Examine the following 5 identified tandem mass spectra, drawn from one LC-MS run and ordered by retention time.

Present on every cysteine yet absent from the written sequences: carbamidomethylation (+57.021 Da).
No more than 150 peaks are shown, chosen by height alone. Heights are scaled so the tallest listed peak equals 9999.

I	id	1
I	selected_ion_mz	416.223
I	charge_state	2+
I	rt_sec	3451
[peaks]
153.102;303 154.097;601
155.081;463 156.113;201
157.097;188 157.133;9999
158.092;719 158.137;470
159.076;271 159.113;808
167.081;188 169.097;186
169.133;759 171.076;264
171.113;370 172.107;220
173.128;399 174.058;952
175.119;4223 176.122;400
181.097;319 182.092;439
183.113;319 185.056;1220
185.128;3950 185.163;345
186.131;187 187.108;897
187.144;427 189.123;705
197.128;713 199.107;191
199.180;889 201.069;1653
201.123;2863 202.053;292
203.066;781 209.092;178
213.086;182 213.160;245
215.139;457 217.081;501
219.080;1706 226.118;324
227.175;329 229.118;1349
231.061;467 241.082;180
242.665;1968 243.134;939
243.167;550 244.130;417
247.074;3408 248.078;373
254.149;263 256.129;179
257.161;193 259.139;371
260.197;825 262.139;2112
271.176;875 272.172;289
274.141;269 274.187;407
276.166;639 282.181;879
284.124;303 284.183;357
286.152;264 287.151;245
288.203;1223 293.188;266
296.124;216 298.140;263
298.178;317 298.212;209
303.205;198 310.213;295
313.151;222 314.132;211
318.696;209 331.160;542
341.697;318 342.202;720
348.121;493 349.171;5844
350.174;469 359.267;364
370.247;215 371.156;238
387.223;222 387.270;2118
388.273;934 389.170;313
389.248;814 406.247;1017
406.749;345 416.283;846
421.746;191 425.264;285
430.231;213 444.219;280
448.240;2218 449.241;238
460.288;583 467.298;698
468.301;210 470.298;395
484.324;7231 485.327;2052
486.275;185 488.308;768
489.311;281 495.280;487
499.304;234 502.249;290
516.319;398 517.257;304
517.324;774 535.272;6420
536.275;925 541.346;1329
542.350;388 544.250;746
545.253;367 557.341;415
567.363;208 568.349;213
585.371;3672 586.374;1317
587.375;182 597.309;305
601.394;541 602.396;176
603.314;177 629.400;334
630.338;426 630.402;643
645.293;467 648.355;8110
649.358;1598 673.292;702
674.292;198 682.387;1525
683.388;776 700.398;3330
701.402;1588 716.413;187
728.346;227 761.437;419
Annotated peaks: 158.092 (y1-NH3) | 175.119 (y1) | 176.122 (y1 isotope) | 219.080 (a2) | 242.665 (y4++) | 243.167 (y4++ isotope) | 247.074 (b2) | 248.078 (b2 isotope) | 271.176 (y2-NH3) | 284.183 (y5-H2O++) | 288.203 (y2) | 293.188 (y5++) | 296.124 (internal-DTP-H2O) | 298.178 (internal-TPV) | 310.213 (internal-PVL) | 314.132 (internal-DTP) | 341.697 (y6-H2O++) | 348.121 (b3) | 370.247 (y3-NH3) | 387.270 (y3) | 388.273 (y3 isotope) | 467.298 (y4-NH3) | 468.301 (y4-NH3 isotope) | 484.324 (y4) | 485.327 (y4 isotope) | 567.363 (y5-H2O) | 568.349 (y5-NH3) | 585.371 (y5) | 586.374 (y5 isotope) | 587.375 (y5 2nd isotope) | 682.387 (y6-H2O) | 683.388 (y6-H2O isotope) | 700.398 (y6) | 701.402 (y6 isotope)
Candidate peptides:
1. MDTPVLR	confident, 99%
Stretches of unproven order: none
Probable second peptide in the scan: ALLSVSDK (2+), giving 185.128 (b2) | 262.139 (y2) | 298.212 (b3) | 349.171 (y3) | 448.240 (y4) | 535.272 (y5) | 648.355 (y6) | 761.437 (y7)

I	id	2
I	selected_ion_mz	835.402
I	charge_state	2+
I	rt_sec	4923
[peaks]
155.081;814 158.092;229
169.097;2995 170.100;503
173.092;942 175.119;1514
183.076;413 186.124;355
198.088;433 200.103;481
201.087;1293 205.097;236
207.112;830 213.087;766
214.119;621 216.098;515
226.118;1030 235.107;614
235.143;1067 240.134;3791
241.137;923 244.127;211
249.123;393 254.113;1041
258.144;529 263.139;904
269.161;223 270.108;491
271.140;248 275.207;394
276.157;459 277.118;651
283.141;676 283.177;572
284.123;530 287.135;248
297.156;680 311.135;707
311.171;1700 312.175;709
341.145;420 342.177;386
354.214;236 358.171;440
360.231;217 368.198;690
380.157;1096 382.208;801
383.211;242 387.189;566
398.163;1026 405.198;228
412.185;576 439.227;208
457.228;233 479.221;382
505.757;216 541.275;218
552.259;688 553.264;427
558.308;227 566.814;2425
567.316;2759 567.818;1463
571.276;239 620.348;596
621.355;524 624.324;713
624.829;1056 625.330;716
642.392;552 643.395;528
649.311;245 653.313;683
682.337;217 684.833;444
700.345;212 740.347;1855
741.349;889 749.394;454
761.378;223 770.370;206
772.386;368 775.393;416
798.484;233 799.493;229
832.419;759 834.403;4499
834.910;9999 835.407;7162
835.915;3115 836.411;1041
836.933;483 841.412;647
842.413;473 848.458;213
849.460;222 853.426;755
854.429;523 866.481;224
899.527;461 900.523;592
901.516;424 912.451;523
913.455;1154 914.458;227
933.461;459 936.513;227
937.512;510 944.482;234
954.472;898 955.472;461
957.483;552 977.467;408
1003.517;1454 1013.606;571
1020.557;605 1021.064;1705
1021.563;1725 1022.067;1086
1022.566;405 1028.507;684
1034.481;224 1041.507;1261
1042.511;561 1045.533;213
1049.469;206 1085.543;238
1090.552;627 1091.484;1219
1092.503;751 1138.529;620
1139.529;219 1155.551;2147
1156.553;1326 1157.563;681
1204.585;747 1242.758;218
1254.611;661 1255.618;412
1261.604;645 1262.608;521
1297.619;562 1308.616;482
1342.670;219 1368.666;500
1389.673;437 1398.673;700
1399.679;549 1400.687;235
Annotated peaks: 173.092 (a2) | 183.076 (b2-H2O) | 198.088 (internal-AGS-H2O) | 200.103 (internal-AAG) | 201.087 (b2) | 216.098 (internal-AGS) | 244.127 (a3) | 254.113 (b3-H2O) | 258.144 (y2-H2O) | 276.157 (y2) | 287.135 (internal-AAGS) | 311.135 (b4-H2O) | 358.171 (internal-GSVN) | 387.189 (y3-H2O) | 398.163 (b5-H2O) | 405.198 (y3) | 552.259 (y4) | 553.264 (y4 isotope) | 653.313 (y5) | 740.347 (y6) | 741.349 (y6 isotope) | 853.426 (y7) | 854.429 (y7 isotope) | 912.451 (b10-H2O) | 954.472 (y8) | 955.472 (y8 isotope) | 1041.507 (y9) | 1042.511 (y9 isotope) | 1138.529 (y10-NH3) | 1139.529 (y10-NH3 isotope) | 1155.551 (y10) | 1156.553 (y10 isotope) | 1157.563 (y10 2nd isotope) | 1254.611 (y11) | 1255.618 (y11 isotope) | 1398.673 (y13) | 1399.679 (y13 isotope) | 1400.687 (y13 2nd isotope)
Candidate peptides:
1. EAAGSVNSTLSTFEEK	confident, 99%
Stretches of unproven order: E1-A2, G4-S5, E15-K16

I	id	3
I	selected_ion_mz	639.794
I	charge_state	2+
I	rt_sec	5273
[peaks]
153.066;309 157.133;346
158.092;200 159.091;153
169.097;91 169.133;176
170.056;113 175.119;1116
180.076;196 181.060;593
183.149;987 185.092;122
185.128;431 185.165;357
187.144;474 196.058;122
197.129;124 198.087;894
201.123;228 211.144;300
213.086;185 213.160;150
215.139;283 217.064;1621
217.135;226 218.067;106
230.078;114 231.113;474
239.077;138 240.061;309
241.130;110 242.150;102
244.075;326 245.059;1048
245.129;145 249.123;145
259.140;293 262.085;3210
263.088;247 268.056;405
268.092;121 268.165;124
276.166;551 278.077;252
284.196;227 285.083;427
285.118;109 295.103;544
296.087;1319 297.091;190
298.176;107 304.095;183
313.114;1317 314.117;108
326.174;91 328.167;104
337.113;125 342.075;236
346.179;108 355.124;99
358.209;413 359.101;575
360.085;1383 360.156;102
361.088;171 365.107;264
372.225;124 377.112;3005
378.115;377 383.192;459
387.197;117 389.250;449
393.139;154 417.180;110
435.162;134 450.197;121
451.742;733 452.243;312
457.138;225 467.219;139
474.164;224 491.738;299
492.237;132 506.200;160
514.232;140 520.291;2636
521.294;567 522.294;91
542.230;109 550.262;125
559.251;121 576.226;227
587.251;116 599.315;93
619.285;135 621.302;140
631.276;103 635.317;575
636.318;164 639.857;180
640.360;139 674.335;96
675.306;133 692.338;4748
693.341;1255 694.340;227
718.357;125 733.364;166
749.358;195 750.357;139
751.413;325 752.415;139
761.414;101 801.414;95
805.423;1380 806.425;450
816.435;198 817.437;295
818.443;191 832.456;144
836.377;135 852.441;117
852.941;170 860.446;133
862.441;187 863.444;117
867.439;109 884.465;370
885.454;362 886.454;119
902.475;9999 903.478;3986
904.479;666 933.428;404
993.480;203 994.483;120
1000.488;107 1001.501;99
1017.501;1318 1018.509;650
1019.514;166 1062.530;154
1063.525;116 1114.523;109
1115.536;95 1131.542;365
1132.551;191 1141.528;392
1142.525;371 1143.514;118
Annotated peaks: 158.092 (y1-NH3) | 175.119 (y1) | 183.149 (internal-PI-CO) | 185.092 (internal-DP-CO) | 187.144 (internal-LT-CO) | 197.129 (internal-LT-H2O) | 198.087 (b2-CH4SO) | 211.144 (internal-PI) | 213.086 (internal-DP) | 215.139 (internal-LT) | 217.135 (internal-ML-CO) | 230.078 (internal-ND) | 244.075 (b2-H2O) | 245.059 (b2-NH3) | 245.129 (internal-ML) | 259.140 (y2-NH3) | 262.085 (b2) | 263.088 (b2 isotope) | 268.165 (internal-PIG) | 276.166 (y2) | 304.095 (internal-GDM) | 313.114 (b3-CH4SO) | 314.117 (b3-CH4SO isotope) | 328.167 (internal-MLT-H2O) | 346.179 (internal-MLT) | 359.101 (b3-H2O) | 360.085 (b3-NH3) | 360.156 (internal-DML) | 361.088 (b3-NH3 isotope) | 372.225 (y3-NH3) | 377.112 (b3) | 378.115 (b3 isotope) | 383.192 (internal-DPIG) | 389.250 (y3) | 417.180 (internal-IGDM) | 451.742 (y8++) | 452.243 (y8++ isotope) | 457.138 (b4-NH3) | 474.164 (b4) | 514.232 (internal-PIGDM) | 520.291 (y4) | 521.294 (y4 isotope) | 522.294 (y4 2nd isotope) | 559.251 (a5) | 587.251 (b5) | 631.276 (parent-NH3++) | 635.317 (y5) | 636.318 (y5 isotope) | 675.306 (y6-NH3) | 692.338 (y6) | 693.341 (y6 isotope) | 694.340 (y6 2nd isotope) | 805.423 (y7) | 806.425 (y7 isotope) | 884.465 (y8-H2O) | 885.454 (y8-NH3) | 886.454 (y8-NH3 isotope) | 902.475 (y8) | 903.478 (y8 isotope) | 904.479 (y8 2nd isotope) | 1017.501 (y9) | 1018.509 (y9 isotope) | 1019.514 (y9 2nd isotope) | 1114.523 (y10-NH3) | 1115.536 (y10-NH3 isotope) | 1131.542 (y10) | 1132.551 (y10 isotope)
Candidate peptides:
1. M[Oxidation]NDPIGDMLTR	confident, 99%
Stretches of unproven order: none

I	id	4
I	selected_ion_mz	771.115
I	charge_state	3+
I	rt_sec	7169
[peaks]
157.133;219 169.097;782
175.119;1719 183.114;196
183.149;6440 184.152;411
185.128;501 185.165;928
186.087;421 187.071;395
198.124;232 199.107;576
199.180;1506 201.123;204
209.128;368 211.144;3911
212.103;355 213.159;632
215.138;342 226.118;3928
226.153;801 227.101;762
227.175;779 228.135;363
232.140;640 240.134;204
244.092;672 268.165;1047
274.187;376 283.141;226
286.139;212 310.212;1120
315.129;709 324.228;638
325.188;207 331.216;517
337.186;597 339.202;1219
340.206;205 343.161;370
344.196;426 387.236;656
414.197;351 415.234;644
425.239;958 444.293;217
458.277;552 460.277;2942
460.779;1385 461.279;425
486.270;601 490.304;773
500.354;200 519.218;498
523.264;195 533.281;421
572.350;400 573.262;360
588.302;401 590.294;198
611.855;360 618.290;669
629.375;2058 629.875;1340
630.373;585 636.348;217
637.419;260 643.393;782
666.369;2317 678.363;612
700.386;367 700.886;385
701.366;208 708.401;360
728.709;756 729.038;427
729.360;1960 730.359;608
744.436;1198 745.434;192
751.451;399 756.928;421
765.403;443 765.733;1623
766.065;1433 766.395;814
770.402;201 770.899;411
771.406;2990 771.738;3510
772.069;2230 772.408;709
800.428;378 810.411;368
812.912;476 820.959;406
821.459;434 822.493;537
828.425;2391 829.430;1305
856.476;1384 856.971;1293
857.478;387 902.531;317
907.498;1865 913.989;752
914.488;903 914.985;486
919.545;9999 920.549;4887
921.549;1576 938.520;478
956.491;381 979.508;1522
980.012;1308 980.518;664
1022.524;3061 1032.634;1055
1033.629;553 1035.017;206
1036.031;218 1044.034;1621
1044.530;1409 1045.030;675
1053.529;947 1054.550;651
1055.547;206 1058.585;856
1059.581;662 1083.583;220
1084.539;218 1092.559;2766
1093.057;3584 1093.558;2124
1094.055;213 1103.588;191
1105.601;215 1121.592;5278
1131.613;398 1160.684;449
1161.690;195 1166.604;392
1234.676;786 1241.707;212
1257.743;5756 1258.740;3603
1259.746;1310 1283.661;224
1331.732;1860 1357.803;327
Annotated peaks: 175.119 (y1) | 186.087 (internal-AGG) | 199.180 (a2) | 227.175 (b2) | 244.092 (internal-GGE) | 268.165 (internal-PIG) | 274.187 (y2) | 283.141 (internal-PAN) | 286.139 (internal-GEV) | 315.129 (internal-AGGE) | 324.228 (b3) | 325.188 (internal-VPQ) | 339.202 (internal-PQI) | 340.206 (internal-PQI isotope) | 343.161 (internal-GGEV) | 415.234 (internal-PIGF) | 460.277 (y8++) | 460.779 (y8++ isotope) | 461.279 (y8++ 2nd isotope) | 486.270 (internal-PIGFA) | 500.354 (y4) | 533.281 (internal-PANHL) | 629.375 (y11++) | 629.875 (y11++ isotope) | 630.373 (y11++ 2nd isotope) | 637.419 (y5) | 751.451 (y6) | 822.493 (y7) | 919.545 (y8) | 920.549 (y8 isotope) | 921.549 (y8 2nd isotope) | 1032.634 (y9) | 1033.629 (y9 isotope) | 1160.684 (y10) | 1161.690 (y10 isotope) | 1257.743 (y11) | 1258.740 (y11 isotope) | 1259.746 (y11 2nd isotope)
Candidate peptides:
1. LLPIGFAGGEVPQIPANHLLVR	confident, 99%
Stretches of unproven order: I4-V11

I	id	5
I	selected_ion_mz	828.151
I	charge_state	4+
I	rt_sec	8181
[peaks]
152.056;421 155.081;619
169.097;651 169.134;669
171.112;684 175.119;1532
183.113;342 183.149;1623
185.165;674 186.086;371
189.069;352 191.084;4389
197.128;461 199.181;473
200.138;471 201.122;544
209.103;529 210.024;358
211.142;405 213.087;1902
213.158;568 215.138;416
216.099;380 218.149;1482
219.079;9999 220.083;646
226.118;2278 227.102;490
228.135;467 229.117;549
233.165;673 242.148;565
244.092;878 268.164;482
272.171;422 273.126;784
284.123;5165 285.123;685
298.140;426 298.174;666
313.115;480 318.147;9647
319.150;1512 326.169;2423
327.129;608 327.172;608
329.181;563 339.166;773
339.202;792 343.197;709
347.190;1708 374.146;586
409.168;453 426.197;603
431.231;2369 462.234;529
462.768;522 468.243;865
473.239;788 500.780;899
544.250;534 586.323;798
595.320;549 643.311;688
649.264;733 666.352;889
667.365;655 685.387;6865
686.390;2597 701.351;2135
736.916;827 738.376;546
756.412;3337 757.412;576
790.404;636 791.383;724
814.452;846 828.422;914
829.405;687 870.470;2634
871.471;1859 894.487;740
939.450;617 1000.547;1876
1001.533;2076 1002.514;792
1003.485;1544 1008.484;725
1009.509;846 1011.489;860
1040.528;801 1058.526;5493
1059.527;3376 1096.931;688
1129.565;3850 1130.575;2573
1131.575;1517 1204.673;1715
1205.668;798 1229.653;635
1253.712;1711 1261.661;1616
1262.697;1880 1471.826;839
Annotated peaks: 169.097 (internal-PA) | 171.112 (internal-AV) | 183.149 (internal-LP-CO) | 185.165 (internal-VL-CO) | 186.086 (internal-NA) | 189.069 (internal-GM) | 191.084 (a2) | 200.138 (y2-H2O) | 201.122 (y2-NH3) | 211.142 (internal-LP) | 213.087 (internal-PD) | 213.158 (internal-VL) | 216.099 (internal-QS) | 218.149 (y2) | 219.079 (b2) | 220.083 (b2 isotope) | 226.118 (internal-PQ) | 228.135 (internal-VAG) | 229.117 (internal-DI) | 242.148 (internal-QI) | 244.092 (internal-DQ) | 284.123 (internal-PAD) | 285.123 (internal-PAD isotope) | 318.147 (b3) | 319.150 (b3 isotope) | 326.169 (internal-LPD) | 327.172 (internal-LPD isotope) | 329.181 (y3-H2O) | 339.202 (internal-PQI) | 343.197 (y6++) | 347.190 (y3) | 374.146 (internal-AGMN) | 431.231 (b4) | 468.243 (internal-PQIE) | 473.239 (internal-PDIF) | 586.323 (internal-PDIFI) | 643.311 (b6) | 649.264 (internal-PADMYA) | 685.387 (y6) | 686.390 (y6 isotope) | 701.351 (internal-PDIFID) | 870.470 (y8) | 871.471 (y8 isotope) | 1058.526 (y10) | 1059.527 (y10 isotope) | 1129.565 (y11) | 1130.575 (y11 isotope) | 1131.575 (y11 2nd isotope)
Candidate peptides:
1. SMVLPDIFIDQSSPADMYAVAGMNAPQIEAK	fairly confident, 90%
Stretches of unproven order: S1-M2, P5-D6, I7-V20, G22-M23, N24-A25, P26-I28, A30-K31
Probable second peptide in the scan: AHAPGTVTLCPLGPLTNIATAFTR (3+), giving 175.119 (y1) | 209.103 (b2) | 595.320 (y5) | 666.352 (y6) | 1008.484 (b10) | 1204.673 (y11) | 1471.826 (y14)

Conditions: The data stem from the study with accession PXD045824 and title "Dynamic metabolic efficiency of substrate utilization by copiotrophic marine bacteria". Organisms in this study: Alteromonas macleodii and Ruegeria pomeroyi DSS-3. Sample conditions: strain: DSS-3; material: cells; medium: acetate. Enzyme: trypsin. Acquired on Orbitrap Fusion.